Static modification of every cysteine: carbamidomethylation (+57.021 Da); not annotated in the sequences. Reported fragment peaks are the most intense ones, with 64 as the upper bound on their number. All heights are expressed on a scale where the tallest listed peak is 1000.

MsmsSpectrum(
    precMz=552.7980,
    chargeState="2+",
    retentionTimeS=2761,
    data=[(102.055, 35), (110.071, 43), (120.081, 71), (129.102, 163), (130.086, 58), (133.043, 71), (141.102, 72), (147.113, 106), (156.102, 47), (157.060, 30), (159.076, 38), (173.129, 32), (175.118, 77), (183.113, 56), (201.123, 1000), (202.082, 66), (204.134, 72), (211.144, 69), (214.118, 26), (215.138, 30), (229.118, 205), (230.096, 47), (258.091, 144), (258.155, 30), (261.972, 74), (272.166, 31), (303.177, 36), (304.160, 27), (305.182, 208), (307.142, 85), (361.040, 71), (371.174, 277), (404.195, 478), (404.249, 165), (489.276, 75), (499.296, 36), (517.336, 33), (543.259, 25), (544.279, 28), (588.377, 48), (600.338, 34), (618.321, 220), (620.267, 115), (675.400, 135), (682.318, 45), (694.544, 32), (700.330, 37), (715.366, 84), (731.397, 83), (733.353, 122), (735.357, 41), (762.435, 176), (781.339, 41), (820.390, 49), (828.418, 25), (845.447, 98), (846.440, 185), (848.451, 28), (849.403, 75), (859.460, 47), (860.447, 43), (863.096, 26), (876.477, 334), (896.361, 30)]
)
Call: DINSSAIVTGK
Match probability: 0.99
Competing matches: none
Formula: C46H81N13O18; Backbone bonds with an ion: 9 of 10; Taxon: Drosophila melanogaster; Residues the ladder does not order: D1-I2
Annotated peaks:
m/z 201.123: a2
m/z 876.477: y9
m/z 305.182: y3
m/z 229.118: b2
m/z 762.435: y8
m/z 404.249: y4
m/z 129.102: y1-H2O
m/z 675.400: y7
m/z 147.113: y1
m/z 204.134: y2
m/z 202.082: int. NS
m/z 130.086: y1-NH3
m/z 588.377: y6
m/z 159.076: int. SA
m/z 517.336: y5
m/z 544.279: precursor-NH3 2+

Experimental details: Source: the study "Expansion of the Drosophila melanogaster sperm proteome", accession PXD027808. Sampled organism(s): Drosophila melanogaster. Cleaved with trypsin. The measurements were made on Q Exactive.